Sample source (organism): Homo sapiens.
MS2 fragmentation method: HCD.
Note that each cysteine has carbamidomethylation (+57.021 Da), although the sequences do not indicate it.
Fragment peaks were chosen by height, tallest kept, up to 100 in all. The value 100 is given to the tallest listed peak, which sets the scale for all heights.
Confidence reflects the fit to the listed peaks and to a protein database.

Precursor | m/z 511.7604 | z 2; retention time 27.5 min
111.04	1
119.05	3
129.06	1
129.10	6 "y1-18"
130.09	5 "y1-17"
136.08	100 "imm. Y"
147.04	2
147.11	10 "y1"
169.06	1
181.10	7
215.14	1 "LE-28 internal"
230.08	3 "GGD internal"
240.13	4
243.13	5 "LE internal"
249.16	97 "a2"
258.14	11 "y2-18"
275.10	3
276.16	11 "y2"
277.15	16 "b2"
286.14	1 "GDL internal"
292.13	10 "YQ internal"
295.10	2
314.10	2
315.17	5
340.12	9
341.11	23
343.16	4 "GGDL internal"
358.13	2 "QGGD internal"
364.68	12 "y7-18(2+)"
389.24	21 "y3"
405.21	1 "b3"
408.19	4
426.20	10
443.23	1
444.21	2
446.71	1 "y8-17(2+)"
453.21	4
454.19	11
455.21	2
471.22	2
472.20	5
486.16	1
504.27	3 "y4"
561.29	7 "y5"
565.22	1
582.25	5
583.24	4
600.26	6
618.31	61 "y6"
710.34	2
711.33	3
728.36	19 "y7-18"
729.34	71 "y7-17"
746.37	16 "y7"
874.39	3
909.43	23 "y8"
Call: IYQGGDLEK
P(correct): 0.99
Modifications: none | Formula: C45H71N11O16 | Calculated monoisotopic mass: 1021.5080 Da | Intensity explained: 80% | Bonds covered: 8 of 8 | Neutral mass: 1021.506 Da